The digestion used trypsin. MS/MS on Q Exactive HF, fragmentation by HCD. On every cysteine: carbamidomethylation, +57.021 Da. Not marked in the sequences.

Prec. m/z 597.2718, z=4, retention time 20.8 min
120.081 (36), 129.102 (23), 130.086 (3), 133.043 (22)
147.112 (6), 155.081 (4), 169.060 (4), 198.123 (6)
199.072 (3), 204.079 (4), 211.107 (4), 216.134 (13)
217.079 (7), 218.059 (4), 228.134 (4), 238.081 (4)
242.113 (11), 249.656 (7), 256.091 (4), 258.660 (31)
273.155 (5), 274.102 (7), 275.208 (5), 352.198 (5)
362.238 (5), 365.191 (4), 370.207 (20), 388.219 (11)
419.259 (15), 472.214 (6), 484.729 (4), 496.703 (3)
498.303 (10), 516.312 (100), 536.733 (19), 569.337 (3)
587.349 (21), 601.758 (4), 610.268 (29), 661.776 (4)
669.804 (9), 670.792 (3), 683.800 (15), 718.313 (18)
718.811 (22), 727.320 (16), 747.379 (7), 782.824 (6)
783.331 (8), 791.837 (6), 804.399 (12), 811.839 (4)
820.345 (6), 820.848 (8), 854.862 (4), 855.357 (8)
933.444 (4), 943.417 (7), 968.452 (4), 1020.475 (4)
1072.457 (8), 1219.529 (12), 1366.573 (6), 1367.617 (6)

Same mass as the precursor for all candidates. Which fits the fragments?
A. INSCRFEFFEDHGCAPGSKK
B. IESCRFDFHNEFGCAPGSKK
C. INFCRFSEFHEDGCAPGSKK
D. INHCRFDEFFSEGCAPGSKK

D, that is, INHCRFDEFFSEGCAPGSKK.

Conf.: firm, 99%
Explained peaks: 516.31 -> y(5) | 120.08 -> immonium F | 258.66 -> y(5) 2+ | 610.27 -> b(9) 2+ | 129.10 -> y(1)-H2O | 718.81 -> b(11)-H2O 2+ 13C | 133.04 -> immonium C(cam) | 587.35 -> y(6) | 370.21 -> internal-PGSK | 536.73 -> b(8) 2+ | 718.31 -> b(11)-H2O 2+ | 727.32 -> b(11) 2+ | 419.26 -> y(4) | 683.80 -> b(10) 2+ | 216.13 -> internal-SK | 1219.53 -> b(9) | 804.40 -> y(8) | 242.11 -> internal-PGS | 498.30 -> y(5)-H2O | 1072.46 -> b(8) | 820.85 -> b(13) 2+ 13C | 783.33 -> b(12)-NH3 2+ | 249.66 -> y(5)-H2O 2+ | 217.08 -> internal-SE | 274.10 -> internal-SEG | 747.38 -> y(7) | 943.42 -> b(7) | 198.12 -> internal-SK-H2O | 472.21 -> b(7) 2+ | 791.84 -> b(12) 2+ | 820.35 -> b(13) 2+ | 147.11 -> y(1) | 275.21 -> y(2) | 362.24 -> y(3) | 273.16 -> internal-GSK | 228.13 -> b(2) | 155.08 -> internal-PG | 1020.48 -> y(10) | 365.19 -> b(3) | 933.44 -> y(9) | 811.84 -> b(13)-NH3 2+ | 601.76 -> b(9)-NH3 2+ | 211.11 -> b(2)-NH3 | 218.06 -> internal-GC | 256.09 -> internal-SEG-H2O | 199.07 -> internal-SE-H2O | 569.34 -> y(6)-H2O | 130.09 -> y(1)-NH3